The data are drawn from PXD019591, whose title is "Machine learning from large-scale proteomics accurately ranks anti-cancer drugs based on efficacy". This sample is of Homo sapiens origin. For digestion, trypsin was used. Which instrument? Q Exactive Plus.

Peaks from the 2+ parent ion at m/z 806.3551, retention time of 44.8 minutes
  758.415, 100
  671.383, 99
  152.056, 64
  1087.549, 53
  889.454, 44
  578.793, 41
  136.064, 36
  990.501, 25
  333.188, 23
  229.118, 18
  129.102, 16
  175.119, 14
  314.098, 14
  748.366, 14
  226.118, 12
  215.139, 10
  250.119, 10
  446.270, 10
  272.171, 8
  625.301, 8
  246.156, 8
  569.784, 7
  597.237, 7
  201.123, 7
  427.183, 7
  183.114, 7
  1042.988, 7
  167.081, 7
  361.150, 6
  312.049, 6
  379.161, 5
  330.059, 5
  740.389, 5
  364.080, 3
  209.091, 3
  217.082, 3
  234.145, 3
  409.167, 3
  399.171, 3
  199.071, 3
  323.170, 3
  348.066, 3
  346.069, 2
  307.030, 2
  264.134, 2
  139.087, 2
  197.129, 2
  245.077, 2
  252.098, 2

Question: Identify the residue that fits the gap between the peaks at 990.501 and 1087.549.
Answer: Peak-to-peak difference 97.048; matches proline (P), residue mass 97.053.

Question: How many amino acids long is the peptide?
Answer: Residue count: 14.

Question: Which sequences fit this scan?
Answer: IDES(ph)PTMSPQLSAR
P(correct): 99%
Alternative assignments: none

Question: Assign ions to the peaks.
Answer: y1 (175.119) | a2 (201.123) | DE-CO internal (217.082) | PQ internal (226.118) | b2 (229.118) | DE internal (245.077) | y2 (246.156) | y3 (333.188) | b4-H3PO4 (427.183) | y4 (446.270) | y11-H3PO4²⁺ (578.793) | y6 (671.383) | y7 (758.415) | y8 (889.454) | y9 (990.501) | y10 (1087.549)

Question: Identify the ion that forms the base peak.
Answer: At m/z 758.415: y7, corresponding to the last 7 residues (SPQLSAR), charge 1+.

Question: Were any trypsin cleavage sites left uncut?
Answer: Zero.

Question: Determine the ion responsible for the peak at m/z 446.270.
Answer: Peak m/z 446.270 -> y4: the last 4 residues (LSAR), charge 1+.